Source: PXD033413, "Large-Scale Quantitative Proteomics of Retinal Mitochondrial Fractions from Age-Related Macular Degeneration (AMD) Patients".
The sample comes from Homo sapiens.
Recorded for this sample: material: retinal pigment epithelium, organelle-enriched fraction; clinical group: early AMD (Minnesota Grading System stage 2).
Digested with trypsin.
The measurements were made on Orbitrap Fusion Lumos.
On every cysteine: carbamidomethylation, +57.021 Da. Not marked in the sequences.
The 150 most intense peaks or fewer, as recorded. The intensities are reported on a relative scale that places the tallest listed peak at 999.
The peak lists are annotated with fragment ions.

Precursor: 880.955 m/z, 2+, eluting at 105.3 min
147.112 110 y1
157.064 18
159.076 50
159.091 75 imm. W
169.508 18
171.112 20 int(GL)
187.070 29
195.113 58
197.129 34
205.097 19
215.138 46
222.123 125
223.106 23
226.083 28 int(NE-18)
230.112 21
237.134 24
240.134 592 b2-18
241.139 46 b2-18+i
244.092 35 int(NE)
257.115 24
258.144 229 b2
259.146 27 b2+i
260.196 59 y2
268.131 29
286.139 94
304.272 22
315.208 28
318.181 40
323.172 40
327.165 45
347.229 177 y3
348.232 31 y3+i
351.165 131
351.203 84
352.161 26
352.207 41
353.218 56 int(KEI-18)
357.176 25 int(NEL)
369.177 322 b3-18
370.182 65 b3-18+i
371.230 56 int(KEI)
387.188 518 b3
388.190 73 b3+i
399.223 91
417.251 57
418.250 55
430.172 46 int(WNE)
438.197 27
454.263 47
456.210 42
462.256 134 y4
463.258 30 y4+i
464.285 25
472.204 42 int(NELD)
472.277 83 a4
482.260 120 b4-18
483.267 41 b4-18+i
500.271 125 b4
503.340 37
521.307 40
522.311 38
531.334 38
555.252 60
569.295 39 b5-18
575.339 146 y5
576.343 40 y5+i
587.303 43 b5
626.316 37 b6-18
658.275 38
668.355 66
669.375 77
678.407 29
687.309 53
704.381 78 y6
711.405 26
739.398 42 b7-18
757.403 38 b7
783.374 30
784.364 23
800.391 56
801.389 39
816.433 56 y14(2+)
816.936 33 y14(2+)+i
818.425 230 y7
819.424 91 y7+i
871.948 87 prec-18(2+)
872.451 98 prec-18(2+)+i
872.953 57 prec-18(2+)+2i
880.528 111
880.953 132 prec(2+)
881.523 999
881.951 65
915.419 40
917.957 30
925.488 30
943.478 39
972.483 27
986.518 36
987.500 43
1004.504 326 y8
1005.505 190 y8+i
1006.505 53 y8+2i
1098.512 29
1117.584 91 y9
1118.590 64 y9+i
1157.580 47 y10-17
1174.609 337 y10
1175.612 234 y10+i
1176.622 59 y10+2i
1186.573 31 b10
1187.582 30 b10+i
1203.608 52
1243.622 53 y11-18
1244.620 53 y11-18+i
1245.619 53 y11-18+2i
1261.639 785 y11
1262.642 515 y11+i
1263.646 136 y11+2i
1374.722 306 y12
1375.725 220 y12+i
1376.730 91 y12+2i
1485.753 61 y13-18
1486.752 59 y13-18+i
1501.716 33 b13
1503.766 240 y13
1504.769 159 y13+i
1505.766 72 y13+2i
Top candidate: EKEISGLWNELDSLK
Confidence: 0.99
Runners-up: -
Molecular formula: C78H125N19O27; Calculated mass: 1759.8992 Da; Bonds covered: 14 of 14; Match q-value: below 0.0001; Taxon: Homo sapiens; Observed mass: 1759.895 Da; Residues the ladder does not order: none